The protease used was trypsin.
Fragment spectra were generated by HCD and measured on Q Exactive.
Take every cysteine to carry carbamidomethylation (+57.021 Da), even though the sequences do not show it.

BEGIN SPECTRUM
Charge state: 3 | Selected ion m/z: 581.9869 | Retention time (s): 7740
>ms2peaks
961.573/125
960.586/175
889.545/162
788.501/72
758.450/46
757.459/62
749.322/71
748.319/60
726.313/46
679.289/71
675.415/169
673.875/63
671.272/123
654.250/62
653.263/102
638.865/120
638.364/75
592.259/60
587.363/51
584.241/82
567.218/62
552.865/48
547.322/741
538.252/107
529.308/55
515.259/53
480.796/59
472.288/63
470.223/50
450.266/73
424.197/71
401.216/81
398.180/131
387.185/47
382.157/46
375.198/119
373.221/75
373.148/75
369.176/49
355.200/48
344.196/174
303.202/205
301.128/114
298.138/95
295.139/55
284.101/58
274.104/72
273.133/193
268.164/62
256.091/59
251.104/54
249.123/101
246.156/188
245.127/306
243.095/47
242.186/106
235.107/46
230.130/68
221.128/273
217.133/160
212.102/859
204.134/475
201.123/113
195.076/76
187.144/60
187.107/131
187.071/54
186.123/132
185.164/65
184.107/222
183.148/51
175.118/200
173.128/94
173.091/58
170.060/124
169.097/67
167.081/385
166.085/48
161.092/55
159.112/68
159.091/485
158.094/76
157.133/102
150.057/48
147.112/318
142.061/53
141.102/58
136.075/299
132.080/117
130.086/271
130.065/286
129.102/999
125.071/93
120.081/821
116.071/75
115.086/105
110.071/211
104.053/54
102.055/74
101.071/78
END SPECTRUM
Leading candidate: PNWADSLATLKPFVGK
Certainty: firm
Other candidates: -
Modifications: none
Chemical formula: C82H126N20O22
Precursor mass error: +1.9 ppm
Cleavages seen: 14 of 15
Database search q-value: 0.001
Precursor neutral mass: 1742.939 Da
Order taken from the database: P1-N2
Identified fragments: 120.081 [immonium F] | 129.102 [y1-H2O] | 130.086 [y1-NH3] | 147.112 [y1] | 159.091 [immonium W] | 173.091 [AT internal] | 173.128 [SL-CO internal] | 184.107 [a2] | 186.123 [y2-H2O] | 187.071 [AD internal] | 187.107 [y2-NH3] | 195.076 [b2-NH3] | 201.123 [SL internal] | 204.134 [y2] | 212.102 [b2] | 217.133 [PF-CO internal] | 242.186 [LK internal] | 245.127 [PF internal] | 256.091 [ADS-H2O internal] | 273.133 [NW-CO internal] | 274.104 [ADS internal] | 301.128 [NW internal] | 303.202 [y3] | 344.196 [PFV internal] | 373.148 [WAD internal] | 373.221 [KPF internal] | 387.185 [ADSL internal] | 398.180 [b3] | 401.216 [PFVG internal] | 450.266 [y4] | 472.288 [y9-NH3^2] | 480.796 [y9^2] | 547.322 [y5] | 567.218 [b5-NH3] | 584.241 [b5] | 638.364 [y12^2] | 653.263 [b6-H2O] | 654.250 [b6-NH3] | 671.272 [b6] | 673.875 [y13^2] | 675.415 [y6] | 788.501 [y7] | 889.545 [y8] | 960.586 [y9]